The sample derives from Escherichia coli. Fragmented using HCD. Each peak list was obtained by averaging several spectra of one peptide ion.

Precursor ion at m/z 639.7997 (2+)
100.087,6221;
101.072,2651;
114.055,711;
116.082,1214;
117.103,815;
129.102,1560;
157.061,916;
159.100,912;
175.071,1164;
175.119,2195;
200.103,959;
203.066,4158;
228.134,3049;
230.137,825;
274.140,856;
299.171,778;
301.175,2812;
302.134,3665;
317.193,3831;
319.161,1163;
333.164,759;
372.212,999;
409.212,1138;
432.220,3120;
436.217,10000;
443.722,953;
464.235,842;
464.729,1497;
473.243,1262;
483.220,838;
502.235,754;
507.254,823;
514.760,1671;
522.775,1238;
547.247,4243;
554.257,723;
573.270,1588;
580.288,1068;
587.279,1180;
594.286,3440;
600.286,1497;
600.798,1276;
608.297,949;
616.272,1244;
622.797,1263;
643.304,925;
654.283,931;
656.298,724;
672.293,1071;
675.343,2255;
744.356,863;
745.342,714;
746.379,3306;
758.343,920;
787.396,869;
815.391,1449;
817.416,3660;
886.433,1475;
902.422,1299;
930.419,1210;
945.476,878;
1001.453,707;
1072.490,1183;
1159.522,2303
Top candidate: SDV[Dioxidation]QAAKDDAAR
Confidence in the match: confident, 99%
Molecular formula: C49H83N17O23 | Calculated mass: 1277.5848 Da | Explained intensity: 34% | Bond coverage: 9 of 11 | Protein match: Major outer membrane lipoprotein Lpp (lpp, P69776) | Position in protein: 53-64 | Order not shown by the fragments: S1-D2
What each peak is: {"101.072": "immonium Q", "175.071": "a2+", "175.119": "y1+", "203.066": "b2+", "317.193": "y3+", "409.212": "y8++", "432.220": "y4+", "464.235": "y9-H2O++", "464.729": "y9-NH3++", "473.243": "y9++", "547.247": "y5+", "587.279": "y11-H2O++", "675.343": "y6+", "746.379": "y7+", "817.416": "y8+", "945.476": "y9+"}